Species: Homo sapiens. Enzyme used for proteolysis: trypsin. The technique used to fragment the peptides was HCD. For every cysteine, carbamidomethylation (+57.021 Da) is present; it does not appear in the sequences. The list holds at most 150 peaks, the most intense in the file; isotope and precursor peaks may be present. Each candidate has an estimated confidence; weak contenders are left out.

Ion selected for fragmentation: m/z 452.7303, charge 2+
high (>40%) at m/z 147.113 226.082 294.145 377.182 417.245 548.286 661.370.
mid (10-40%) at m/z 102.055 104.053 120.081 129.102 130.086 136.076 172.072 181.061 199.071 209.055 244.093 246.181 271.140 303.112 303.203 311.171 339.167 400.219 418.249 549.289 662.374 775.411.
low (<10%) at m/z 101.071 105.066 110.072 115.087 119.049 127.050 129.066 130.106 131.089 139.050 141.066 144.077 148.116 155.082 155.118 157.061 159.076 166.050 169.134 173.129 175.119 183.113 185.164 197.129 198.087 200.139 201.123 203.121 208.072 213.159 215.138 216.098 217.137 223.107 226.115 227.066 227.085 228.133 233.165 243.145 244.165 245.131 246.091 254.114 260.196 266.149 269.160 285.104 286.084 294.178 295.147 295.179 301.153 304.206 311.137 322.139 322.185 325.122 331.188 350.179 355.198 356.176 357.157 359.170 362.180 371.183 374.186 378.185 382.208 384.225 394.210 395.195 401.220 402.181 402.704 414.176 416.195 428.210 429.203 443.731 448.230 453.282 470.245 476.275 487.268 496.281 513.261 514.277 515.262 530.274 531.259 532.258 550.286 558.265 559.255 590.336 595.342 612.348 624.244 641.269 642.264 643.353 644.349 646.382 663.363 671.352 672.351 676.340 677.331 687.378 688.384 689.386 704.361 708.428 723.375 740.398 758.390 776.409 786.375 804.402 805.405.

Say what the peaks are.
147.113 y1 +K | 246.181 y2 +V | 303.203 y3 +G | 417.245 y4 +N | 548.286 y5 +M | 661.370 y6 +L | 331.188 y6²⁺ | 775.411 y7 +N | 244.093 b2 +EN | 129.102 y1-H2O | 130.086 y1-NH3 | 400.219 y4-NH3 | 531.259 y5-NH3 | 644.349 y6-NH3 | 758.390 y7-NH3 | 226.082 b2-H2O | 227.066 b2-NH3 | 339.167 b3-H2O | 641.269 b6-H2O | 102.055 a1 | 216.098 a2 | 443.731 p-H2O²⁺ | 144.077 int(NG-CO) | 172.072 int(NG) | 200.139 int(NL-CO) | 217.137 int(LM-CO) | 228.133 int(NL) | 245.131 int(LM) | 246.091 int(MN) | 271.140 int(NGV) | 303.112 int(MNG) | 402.181 int(MNGV) | 416.195 int(LMNG) | 104.053 Imm-M | 130.106 y1-H2O+i | 131.089 y1-NH3+i | 148.116 y1+i | 227.085 b2-H2O+i | 304.206 y3+i | 401.220 y4-NH3+i | 418.249 y4+i | 532.258 y5-NH3+i | 549.289 y5+i | 662.374 y6+i | 776.409 y7+i

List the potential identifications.
ENLMNGVK
Est. probability: 0.99

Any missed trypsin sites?
No, none.

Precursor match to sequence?
Against the calculated m/z of 452.7315, the error is -2.6 ppm.

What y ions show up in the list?
y1, y2, y3, y4, y5, y6 and y7.

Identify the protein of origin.
Sulfotransferase 1E1 (SULT1E1, P49888), residues 86 to 93.